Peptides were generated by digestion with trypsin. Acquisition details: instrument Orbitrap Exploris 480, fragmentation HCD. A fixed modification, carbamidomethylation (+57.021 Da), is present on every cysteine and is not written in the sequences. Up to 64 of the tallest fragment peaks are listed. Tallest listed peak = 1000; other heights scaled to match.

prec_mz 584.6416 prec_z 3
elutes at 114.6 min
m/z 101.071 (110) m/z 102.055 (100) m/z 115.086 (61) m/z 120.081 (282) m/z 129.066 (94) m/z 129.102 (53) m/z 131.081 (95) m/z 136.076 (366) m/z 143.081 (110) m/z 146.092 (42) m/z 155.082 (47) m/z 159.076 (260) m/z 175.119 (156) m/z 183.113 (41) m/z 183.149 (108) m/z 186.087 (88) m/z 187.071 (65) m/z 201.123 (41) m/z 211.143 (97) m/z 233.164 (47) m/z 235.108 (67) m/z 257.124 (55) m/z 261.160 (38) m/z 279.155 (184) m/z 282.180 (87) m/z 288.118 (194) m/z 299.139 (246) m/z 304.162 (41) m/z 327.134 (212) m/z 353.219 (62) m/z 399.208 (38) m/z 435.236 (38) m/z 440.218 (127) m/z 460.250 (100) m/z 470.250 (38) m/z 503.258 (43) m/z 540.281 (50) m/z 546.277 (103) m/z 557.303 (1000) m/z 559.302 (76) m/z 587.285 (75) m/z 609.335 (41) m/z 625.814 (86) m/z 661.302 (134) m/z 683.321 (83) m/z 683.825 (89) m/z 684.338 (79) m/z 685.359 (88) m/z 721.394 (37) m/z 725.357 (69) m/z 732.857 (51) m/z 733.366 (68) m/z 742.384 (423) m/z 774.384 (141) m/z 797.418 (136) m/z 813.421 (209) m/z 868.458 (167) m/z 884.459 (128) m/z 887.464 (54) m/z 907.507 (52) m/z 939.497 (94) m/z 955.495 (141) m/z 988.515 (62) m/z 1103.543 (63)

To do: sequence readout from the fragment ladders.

Precursor m/z 584.6416, charge 3+, neutral mass 1750.903 Da.

Take water plus a proton (19.018) as the start and read the y series from the C-terminus:
y1 175.119: +156.101 = R
y2 304.162: +129.043 = E
y(n) 460.250: +156.088 = a gap consistent with R, or G + V
y(n) 557.303: +97.053 = P
y(n) 685.359: +128.056 = Q
y(n) 742.384: +57.025 = G
y(n) 813.421: +71.037 = A
y(n) 884.459: +71.038 = A
y(n) 955.495: +71.036 = A
Intact peptide (MH+) less the final y ion: 796.42 = residues not identified by this step

b ladder as read from the N-terminus, with a proton (1.007) as the base:
b2 327.134: +326.127 = possibly Y + Y
b3 440.218: +113.084 = L/I
b4 587.285: +147.067 = F
b5 684.338: +97.053 = P
b6 797.418: +113.080 = L/I
b7 868.458: +71.040 = A
b8 939.497: +71.039 = A

These singly charged ions give only part of the sequence: [326.127]LFPLAAAGQP[156.088]ER. Mass does not tell L from I, so L stands for either.

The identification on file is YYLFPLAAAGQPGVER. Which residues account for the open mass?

The gap of 326.127 is YY, calculated 326.127.
The gap of 156.088 is GV, calculated 156.090.
Calculated mass 1750.904 Da; observed 1750.903 Da.

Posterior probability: 99%
Peak assignments: immonium Q = 101.071, immonium E = 102.055, internal-AA-CO = 115.086, immonium F = 120.081, internal-AG = 129.066, immonium Y = 136.076, internal-AA = 143.081, internal-PG = 155.082, y1+ = 175.119, internal-PL-CO = 183.149, internal-GQ = 186.087, internal-PL = 211.143, internal-LF-CO = 233.164, internal-AGQ = 257.124, internal-LF = 261.160, y5++ = 279.155, internal-PLA = 282.180, a2+ = 299.139, y2+ = 304.162, b2+ = 327.134, internal-PLAA = 353.219, b3+ = 440.218, y4+ = 460.250, y5-NH3+ = 540.281, y5+ = 557.303, b4+ = 587.285, b5+ = 684.338, y6+ = 685.359, y7-NH3+ = 725.357, y7+ = 742.384, b6+ = 797.418, y8+ = 813.421, b7+ = 868.458, y9+ = 884.459, b8+ = 939.497, y10+ = 955.495
Probably mixed in: TGEVDFDTLLDHFSR/3 at m/z 584.61, with b2+ = 159.076, b3+ = 288.118, y4+ = 546.277, y5+ = 661.302, y6+ = 774.384, y8+ = 988.515, y9+ = 1103.543